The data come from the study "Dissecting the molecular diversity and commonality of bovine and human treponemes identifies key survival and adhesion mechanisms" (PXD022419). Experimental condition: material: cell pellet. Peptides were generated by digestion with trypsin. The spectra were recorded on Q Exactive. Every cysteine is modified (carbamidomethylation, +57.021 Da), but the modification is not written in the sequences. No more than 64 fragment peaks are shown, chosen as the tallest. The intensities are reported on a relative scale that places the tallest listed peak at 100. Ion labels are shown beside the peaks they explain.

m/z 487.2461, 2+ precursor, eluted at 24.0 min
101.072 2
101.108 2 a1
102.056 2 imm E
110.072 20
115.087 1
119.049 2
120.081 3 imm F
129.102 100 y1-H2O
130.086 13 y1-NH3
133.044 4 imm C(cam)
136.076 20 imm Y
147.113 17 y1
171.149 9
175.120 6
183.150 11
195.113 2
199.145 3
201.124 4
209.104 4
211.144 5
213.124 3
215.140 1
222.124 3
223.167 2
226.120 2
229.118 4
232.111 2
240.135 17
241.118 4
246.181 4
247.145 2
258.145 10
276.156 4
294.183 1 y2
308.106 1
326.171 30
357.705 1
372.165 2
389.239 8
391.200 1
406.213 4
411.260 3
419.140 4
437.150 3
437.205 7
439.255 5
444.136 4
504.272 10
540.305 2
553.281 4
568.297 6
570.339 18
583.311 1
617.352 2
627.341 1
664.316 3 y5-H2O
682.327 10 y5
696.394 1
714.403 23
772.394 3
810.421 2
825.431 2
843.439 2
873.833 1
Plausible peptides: {"KYCEVFK": 0.80}
Likely interfering peptide: KEPIDLEK (2+, m/z 486.28): b2 258.145, y2 276.156, y3 389.239, b5 583.311, y5 617.352, b6 696.394, y6 714.403, b7 825.431